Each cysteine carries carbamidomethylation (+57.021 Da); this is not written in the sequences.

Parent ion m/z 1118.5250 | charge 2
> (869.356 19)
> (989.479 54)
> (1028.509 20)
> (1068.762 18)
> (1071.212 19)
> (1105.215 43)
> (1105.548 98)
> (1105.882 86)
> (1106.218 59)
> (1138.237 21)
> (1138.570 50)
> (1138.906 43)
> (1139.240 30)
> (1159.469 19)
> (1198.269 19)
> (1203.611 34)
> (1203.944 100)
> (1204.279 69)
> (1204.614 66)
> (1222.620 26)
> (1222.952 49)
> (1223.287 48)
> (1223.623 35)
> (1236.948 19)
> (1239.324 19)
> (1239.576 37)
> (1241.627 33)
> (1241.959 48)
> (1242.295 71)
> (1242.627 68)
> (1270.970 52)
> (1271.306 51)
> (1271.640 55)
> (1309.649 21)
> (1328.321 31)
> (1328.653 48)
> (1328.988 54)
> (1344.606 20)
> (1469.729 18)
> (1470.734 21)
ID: VCPTELEDLQNQYEELQK (confidence 0.30); EYIDFYNNERITLEMER at M+1 (confidence 0.20); other (confidence 0.50)
Marked peaks, assuming the first: none

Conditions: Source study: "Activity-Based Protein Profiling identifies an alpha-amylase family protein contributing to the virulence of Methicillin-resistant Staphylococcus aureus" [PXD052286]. The material is from Staphylococcus aureus. Activity-based protein profiling was used to find active retaining glycosidases in methicillin-resistant Staphylococcus aureus as possible drug targets. Live USA300 JE2 cells were labelled with a cocktail of three biotinylated glycosidase probes or with DMSO vehicle, in three biological replicates, and the probe-bound proteins were enriched on streptavidin and identified by LC-MS/MS. Candidate enzymes were then tested by CRISPRi silencing for growth, biofilm formation and virulence. Experimental condition: strain: USA300 JE2; material: cells; medium: tryptic soy agar with 100 mM MgCl2; time: 24 h growth; extract: streptavidin enrichment of probe-labelled proteins. Digested with trypsin. Instrument: LTQ Orbitrap, CID.